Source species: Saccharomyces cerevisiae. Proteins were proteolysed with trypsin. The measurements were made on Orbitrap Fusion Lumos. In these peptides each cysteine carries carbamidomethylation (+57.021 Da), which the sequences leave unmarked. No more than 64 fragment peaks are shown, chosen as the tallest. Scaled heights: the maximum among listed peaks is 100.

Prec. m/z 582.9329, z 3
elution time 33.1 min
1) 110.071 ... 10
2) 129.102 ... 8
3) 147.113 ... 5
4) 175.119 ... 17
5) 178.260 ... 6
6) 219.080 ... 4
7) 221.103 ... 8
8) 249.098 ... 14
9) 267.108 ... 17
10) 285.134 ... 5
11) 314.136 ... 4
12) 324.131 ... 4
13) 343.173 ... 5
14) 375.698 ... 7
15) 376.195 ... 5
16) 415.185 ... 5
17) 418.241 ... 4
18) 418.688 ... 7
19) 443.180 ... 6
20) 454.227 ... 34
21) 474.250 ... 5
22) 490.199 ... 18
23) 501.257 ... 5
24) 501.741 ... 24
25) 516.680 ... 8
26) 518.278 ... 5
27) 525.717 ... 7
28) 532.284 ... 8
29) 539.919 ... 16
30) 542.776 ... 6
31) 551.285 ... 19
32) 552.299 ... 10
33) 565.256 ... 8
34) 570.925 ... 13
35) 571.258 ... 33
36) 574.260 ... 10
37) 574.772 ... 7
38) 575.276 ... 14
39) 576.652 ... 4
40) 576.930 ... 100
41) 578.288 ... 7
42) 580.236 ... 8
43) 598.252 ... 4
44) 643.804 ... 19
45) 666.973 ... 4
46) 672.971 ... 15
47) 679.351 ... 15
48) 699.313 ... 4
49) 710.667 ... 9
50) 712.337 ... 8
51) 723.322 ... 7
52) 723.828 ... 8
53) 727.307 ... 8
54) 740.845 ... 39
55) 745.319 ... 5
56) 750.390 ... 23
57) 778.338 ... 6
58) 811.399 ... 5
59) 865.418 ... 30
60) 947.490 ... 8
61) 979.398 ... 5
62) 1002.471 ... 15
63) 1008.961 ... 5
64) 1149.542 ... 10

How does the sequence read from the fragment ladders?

The neutral mass is 1745.777 Da for the 3+ precursor at m/z 582.9329.

y ions read from the C-terminal end; the starting point is water plus a proton (19.018):
y1 175.119: +156.101 = R
y3 418.241: +243.122 = a gap, perhaps D + K, or R + S
y4 532.284: +114.043 = N
y5 679.351: +147.067 = F
y6 750.390: +71.039 = A
y7 865.418: +115.028 = D
y8 1002.471: +137.053 = H
y9 1149.542: +147.071 = F
Remaining mass between the last y ion and MH+: 597.24 = unidentified residues

b ions in order from the N-terminus, measured from a proton (1.007):
b2 267.108: +266.101 = a gap, perhaps E + H
b3 324.131: +57.023 = G
b5 598.252: +274.121 = possibly H + H
b6 745.319: +147.067 = F

From these steps alone: (266.101 Da)G(274.121 Da)FHDAFN(243.122 Da)R.

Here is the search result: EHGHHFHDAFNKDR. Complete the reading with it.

The gap of 266.101 is EH, calculated 266.102.
The gap of 274.121 is HH, calculated 274.118.
The gap of 243.122 is KD, calculated 243.122.
Calculated mass 1745.777 Da; observed 1745.777 Da.

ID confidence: very strong
Interpreted peaks:
Imm-H: 110.071
y1: 175.119
b2-H2O: 249.098
b2: 267.108
internal HF: 285.134
b3: 324.131
y6^2: 375.698
y3: 418.241
b4-H2O: 443.180
b8-H2O^2: 490.199
y8^2: 501.741
b9-H2O^2: 525.717
y4: 532.284
y13^3: 539.919
y9^2: 575.276
p-H2O^3: 576.930
b5-H2O: 580.236
b5: 598.252
y10^2: 643.804
y5: 679.351
y11^2: 712.337
b6-H2O: 727.307
y12^2: 740.845
b6: 745.319
y6: 750.390
y7: 865.418
b8-H2O: 979.398
y8: 1002.471
y9: 1149.542